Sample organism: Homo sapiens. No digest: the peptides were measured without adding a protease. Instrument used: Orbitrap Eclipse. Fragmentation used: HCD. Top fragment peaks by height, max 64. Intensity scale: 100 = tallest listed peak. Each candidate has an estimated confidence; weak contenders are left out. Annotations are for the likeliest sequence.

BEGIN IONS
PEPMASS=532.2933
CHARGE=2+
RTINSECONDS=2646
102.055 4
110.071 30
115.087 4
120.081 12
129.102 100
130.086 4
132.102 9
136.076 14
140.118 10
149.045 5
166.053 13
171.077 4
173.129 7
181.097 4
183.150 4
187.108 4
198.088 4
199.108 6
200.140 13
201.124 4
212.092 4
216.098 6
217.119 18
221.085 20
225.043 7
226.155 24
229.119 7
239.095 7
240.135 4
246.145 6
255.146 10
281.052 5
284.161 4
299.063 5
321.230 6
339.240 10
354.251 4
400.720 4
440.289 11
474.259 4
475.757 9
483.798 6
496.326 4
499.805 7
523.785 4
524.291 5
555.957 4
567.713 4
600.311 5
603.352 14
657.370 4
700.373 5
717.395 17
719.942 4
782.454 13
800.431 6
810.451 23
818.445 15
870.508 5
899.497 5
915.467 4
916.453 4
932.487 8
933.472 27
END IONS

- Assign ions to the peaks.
  y1 +L: 132.10
y2 +N: 246.15
b2 +KP: 226.16
b3 +I: 339.24
b4 +T: 440.29
b5 +Y: 603.35
b6 +N: 717.40
b7 +T: 818.45
b8 +N: 932.49
y2-NH3: 229.12
b3-H2O: 321.23
b6-NH3: 700.37
b7-H2O: 800.43
b7-H2O(2+): 400.72
b8-NH3: 915.47
parent-NH3(2+): 523.79
Imm-Y: 136.08
parent-NH3(2+)+i: 524.29

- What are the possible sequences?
  KPITYNTNL
Posterior probability: 0.99